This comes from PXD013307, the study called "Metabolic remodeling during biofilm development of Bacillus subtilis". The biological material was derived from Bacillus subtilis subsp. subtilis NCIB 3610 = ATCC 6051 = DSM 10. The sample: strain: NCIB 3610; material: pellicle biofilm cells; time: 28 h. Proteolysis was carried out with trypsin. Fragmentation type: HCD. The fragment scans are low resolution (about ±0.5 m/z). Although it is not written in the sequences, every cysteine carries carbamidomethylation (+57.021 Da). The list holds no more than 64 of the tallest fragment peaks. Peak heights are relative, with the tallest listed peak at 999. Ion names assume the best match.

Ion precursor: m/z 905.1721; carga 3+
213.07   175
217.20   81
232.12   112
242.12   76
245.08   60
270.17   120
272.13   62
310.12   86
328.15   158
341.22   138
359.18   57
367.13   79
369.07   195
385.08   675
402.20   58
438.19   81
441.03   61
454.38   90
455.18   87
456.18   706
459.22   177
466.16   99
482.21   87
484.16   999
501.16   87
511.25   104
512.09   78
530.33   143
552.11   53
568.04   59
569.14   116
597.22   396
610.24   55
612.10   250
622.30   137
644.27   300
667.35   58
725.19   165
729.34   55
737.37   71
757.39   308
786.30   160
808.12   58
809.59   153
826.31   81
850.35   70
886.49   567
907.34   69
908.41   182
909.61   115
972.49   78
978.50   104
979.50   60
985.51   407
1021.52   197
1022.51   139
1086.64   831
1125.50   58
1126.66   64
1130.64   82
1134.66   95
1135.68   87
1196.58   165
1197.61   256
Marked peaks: 270.17 [a3] | 369.07 [y6 2+] | 454.38 [b4] | 511.25 [b9 2+] | 568.04 [b10 2+] | 612.10 [y11 2+] | 622.30 [y5] | 667.35 [y12-H2O 2+] | 737.37 [y6] | 809.59 [b7] | 850.35 [y7] | 908.41 [b8] | 978.50 [y9] | 979.50 [y9 M+1] | 1021.52 [b9] | 1022.51 [b9 M+1] | 1125.50 [y10] | 1130.64 [y20 2+] | 1134.66 [b10]
Top candidate: ALLREPEVLLLDEPFGALDAFTRK (confidence 90%)
Chemical formula: C125H201N31O36
Theoretical neutral mass: 2712.4851 Da
Matched intensity: 20%
Backbone bonds with an ion: 11 of 23
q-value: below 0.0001
Protein: Aliphatic sulfonates import ATP-binding protein SsuB (ssuB, P97027)
Position in protein: 144-167
Organism: Bacillus subtilis